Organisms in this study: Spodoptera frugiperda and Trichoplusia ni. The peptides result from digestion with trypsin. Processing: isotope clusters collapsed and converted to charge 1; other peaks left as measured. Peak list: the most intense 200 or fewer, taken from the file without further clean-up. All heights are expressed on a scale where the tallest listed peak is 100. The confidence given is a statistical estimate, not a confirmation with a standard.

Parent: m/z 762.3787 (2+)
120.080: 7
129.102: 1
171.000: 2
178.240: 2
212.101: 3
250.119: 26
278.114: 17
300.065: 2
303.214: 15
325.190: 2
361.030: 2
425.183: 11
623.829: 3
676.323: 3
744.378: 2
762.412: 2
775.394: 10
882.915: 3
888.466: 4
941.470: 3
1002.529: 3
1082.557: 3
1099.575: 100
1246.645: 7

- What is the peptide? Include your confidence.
  NYFPNLVEEDKR (0.99)

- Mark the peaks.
  303.214 y2+, 676.323 y5+, 775.394 y6+, 1002.529 y8+, 1099.575 y9+, 1246.645 y10+, 623.829 y10++, 278.114 b2+, 425.183 b3+, 1082.557 y9-NH3+, 250.119 a2+, 212.101 PN internal, 325.190 PNL internal, 120.080 imm(F)

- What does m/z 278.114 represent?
  The ion b2+ accounts for m/z 278.114: the first 2 residues (NY), charge 1+.